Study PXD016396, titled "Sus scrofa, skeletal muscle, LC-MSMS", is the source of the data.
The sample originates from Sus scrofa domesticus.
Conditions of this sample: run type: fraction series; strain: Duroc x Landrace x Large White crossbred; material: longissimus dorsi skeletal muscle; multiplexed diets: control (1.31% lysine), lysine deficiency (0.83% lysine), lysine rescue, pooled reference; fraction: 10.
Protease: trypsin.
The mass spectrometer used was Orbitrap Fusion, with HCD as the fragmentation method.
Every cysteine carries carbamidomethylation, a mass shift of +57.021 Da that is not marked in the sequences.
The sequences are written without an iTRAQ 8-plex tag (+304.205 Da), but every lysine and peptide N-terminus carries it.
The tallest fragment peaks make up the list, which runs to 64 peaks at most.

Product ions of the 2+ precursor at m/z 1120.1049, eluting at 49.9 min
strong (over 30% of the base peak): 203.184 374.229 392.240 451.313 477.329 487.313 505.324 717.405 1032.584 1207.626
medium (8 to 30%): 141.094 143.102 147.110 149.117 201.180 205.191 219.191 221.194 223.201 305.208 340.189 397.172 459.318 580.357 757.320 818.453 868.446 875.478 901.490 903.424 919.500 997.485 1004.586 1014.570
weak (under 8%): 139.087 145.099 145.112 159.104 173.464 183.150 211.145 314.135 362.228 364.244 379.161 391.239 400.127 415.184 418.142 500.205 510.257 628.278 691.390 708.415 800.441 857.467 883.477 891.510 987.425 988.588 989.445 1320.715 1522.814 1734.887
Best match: SLPDTTIPIECQEK
ID confidence: 0.99
Modified residues: only the fixed ones
Elemental formula: C83[13C]14H163N23[15N]2O32S
Calculated monoisotopic mass: 2238.2027 Da
Precursor error: -3.3 ppm
Backbone bonds with an ion: 11 of 13
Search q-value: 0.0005
Neutral mass: 2238.195 Da
Termini: one end was not made by the enzyme
Labelled peaks: 451.313 is y1 +K, 580.357 is y2 +E, 708.415 is y3 +Q, 868.446 is y4 +C, 997.485 is y5 +E, 1207.626 is y7 +PI, 1320.715 is y8 +I, 1522.814 is y10 +TT, 1734.887 is y12 +PD, 392.240 is b1 +S, 505.324 is b2 +L, 717.405 is b4 +PD, 818.453 is b5 +T, 919.500 is b6 +T, 1032.584 is b7 +I, 691.390 is y3-17, 487.313 is b2-18, 800.441 is b5-18, 901.490 is b6-18, 1014.570 is b7-18, 364.244 is a1, 477.329 is a2, 891.510 is a6, 1004.586 is a7, 183.150 is LP-28 internal, 211.145 is LP internal, 314.135 is PDT internal, 415.184 is PDTT internal, 628.278 is PIECQ internal, 757.320 is PIECQE internal